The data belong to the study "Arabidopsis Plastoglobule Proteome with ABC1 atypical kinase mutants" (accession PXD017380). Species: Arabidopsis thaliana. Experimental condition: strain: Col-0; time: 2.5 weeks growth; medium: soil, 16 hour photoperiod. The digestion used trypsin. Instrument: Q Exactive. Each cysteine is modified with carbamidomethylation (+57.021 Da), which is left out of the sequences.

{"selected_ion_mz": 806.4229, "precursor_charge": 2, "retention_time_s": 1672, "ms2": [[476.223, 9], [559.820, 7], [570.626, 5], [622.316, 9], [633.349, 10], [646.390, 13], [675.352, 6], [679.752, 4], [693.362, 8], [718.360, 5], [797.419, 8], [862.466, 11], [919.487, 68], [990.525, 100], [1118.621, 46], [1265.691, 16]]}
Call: TGSTFKAGTDSIISAR
Probability: 0.90
Competing matches: nothing close
Modifications: none
Elemental formula: C68H114N20O25
Calculated mass: 1610.8264 Da
Precursor mass error: +3.0 ppm
Matched intensity: 91%
Cleavages seen: 6 of 15
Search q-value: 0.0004
Measured neutral mass: 1610.831 Da
Marked peaks:
b6: 622.32
y12 2+: 633.35
y6: 646.39
b7-H2O: 675.35
b7: 693.36
precursor-H2O 2+: 797.42
y8: 862.47
y9: 919.49
y10: 990.53
y11: 1118.62
y12: 1265.69